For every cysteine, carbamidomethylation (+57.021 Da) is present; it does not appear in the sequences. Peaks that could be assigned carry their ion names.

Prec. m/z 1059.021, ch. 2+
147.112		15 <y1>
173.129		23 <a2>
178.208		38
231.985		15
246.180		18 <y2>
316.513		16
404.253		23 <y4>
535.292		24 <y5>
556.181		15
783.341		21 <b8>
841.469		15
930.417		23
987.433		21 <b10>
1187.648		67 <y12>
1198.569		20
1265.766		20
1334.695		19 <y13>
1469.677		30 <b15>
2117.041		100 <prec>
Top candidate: TVGDDASHFGPLSGQIMSAVK
Confidence: 0.90
PTMs: none | Formula: C91H145N25O31S | Calculated monoisotopic mass: 2116.0259 Da | Backbone bonds with an ion: 8 of 20 | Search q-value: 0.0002 | Taxon: Trichoplusia ni | Precursor neutral mass: 2116.027 Da | Order not shown by the fragments: T1-H8, P11-Q15, S18-A19

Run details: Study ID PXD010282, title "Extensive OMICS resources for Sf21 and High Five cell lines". The study's record names Spodoptera frugiperda and Trichoplusia ni. Experimental condition: strain: High Five; material: cells; extract: tryptic peptides, high pH reversed-phase prefractionated; method: MaxQuant Andromeda peak list, HCD FTMS. Protein cleavage by trypsin. Fragment m/z values are singly charged equivalents where a charge could be assigned, and as recorded otherwise.